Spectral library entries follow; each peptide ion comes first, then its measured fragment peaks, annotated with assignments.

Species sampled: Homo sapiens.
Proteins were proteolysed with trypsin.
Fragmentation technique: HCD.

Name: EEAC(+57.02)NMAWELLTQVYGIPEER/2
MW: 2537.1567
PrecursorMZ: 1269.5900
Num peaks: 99
175.119 17 y(1)
183.146 2
186.075 3
186.124 18
187.145 3
199.179 2
204.086 17
211.145 2 int(IP)
214.119 16
226.119 4
228.138 2
240.134 2
241.082 2 b(2)-H2O
245.128 2
256.164 2
259.093 2 b(2)
262.152 3
275.082 2 int(C(+57.02)N)
283.177 2
285.156 4
286.151 2 y(2)-H2O
288.202 3
300.158 3
304.161 20 y(2)
311.171 3
319.141 2
330.129 8 b(3)
346.124 2
358.213 9
366.139 11
368.197 2
371.180 3
381.214 2
386.195 2
399.149 3
406.121 2 int(C(+57.02)NM)
493.282 3
494.297 3
498.217 3
515.286 3
521.277 2
530.257 100 y(4)
544.281 2
576.224 2
643.342 3 y(5)
645.283 2
664.347 2
675.314 2
700.364 29 y(6)
707.341 7
717.236 12 b(6)-H2O
718.216 3 b(6)-NH3
727.343 2
732.841 3
735.238 4 b(6)
759.434 3
789.263 8 b(7)-NH3
806.278 4 b(7)
820.409 2
839.403 12
856.427 3
863.430 29 y(7)
893.402 2
951.461 2
962.493 20 y(8)
975.343 3 b(8)-NH3
992.361 2 b(8)
998.493 3
999.452 4
1024.471 2
1090.547 15 y(9)
1121.391 2 b(9)
1146.522 2
1156.548 7
1191.599 35 y(10)
1200.527 3
1234.473 4 b(10)
1301.592 3
1302.603 7
1304.686 23 y(11)
1347.557 3 b(11)
1373.693 3
1377.607 3
1416.672 3
1417.772 22 y(12)
1460.750 7
1463.727 4
1513.816 18
1546.818 24 y(13)
1563.809 3
1633.871 3
1724.833 9
1732.894 31 y(14)
1795.902 3
1796.879 7
1803.925 19 y(15)
1804.903 14
1934.915 4
1935.989 3
P(correct): 0.99

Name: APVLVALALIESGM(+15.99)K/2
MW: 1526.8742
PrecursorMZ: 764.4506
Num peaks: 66
126.425 2
129.105 10
141.097 3
141.105 44
147.116 7
155.286 3
169.101 83 b(2)
169.126 3
169.137 31
171.117 3
171.242 3
185.132 5
185.168 8
197.133 46
213.163 18
214.160 3
240.175 6 a(3)
250.160 19
256.171 8
268.171 100 b(3)
284.202 20
310.218 59
335.179 6
336.234 6
353.262 48
355.240 4
367.242 18
369.256 8
381.256 84 b(4)
381.298 6
383.269 5 int(VLVA)
409.289 23
435.307 5
437.180 5
438.192 29
452.334 19
468.327 20
480.329 71
523.370 5
525.260 4
551.368 42
567.234 26 y(5)
593.415 9
611.386 6
636.457 6
664.451 20 b(7)
680.323 8 y(6)
735.503 14
770.370 5
791.388 8
793.405 37 y(7)
862.450 8
863.420 9
864.448 53 y(8)
976.524 9
977.530 43 y(9)
979.526 7
1046.559 21
1047.559 27
1048.570 98 y(10)
1146.625 10
1147.640 63 y(11)
1259.725 9
1260.728 40 y(12)
1284.232 6
1359.800 10 y(13)
P(correct): 0.99